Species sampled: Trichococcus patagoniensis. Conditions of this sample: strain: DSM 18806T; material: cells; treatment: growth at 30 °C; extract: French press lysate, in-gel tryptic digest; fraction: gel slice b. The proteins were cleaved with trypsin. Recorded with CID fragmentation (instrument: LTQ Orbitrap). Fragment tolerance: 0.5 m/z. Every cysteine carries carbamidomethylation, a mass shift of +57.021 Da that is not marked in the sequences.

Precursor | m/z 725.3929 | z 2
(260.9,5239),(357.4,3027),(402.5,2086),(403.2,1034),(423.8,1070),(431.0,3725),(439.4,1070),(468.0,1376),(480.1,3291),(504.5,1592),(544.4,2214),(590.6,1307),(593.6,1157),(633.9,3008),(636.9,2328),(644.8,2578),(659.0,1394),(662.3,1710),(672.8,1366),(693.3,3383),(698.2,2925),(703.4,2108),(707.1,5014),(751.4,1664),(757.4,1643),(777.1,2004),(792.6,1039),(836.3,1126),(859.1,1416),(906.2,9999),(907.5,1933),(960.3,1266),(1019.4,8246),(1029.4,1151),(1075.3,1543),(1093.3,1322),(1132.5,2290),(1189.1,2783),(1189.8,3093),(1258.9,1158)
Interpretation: M(+15.99)LGLLEDASFPIK
Certainty: firm, 99%
Other candidates: none
Mods: oxidation on M1; Molecular formula: C66H108N14O20S; Theoretical neutral mass: 1448.7585 Da; Error: +8.8 ppm
Assigned peaks: 357.4 y3, 662.3 y6, 777.1 y7, 906.2 y8, 1019.4 y9, 1132.5 y10, 1189.8 y11, 260.9 b2, 431.0 b4, 544.4 b5, 859.1 b8, 1093.3 b10, 1075.3 b10-H2O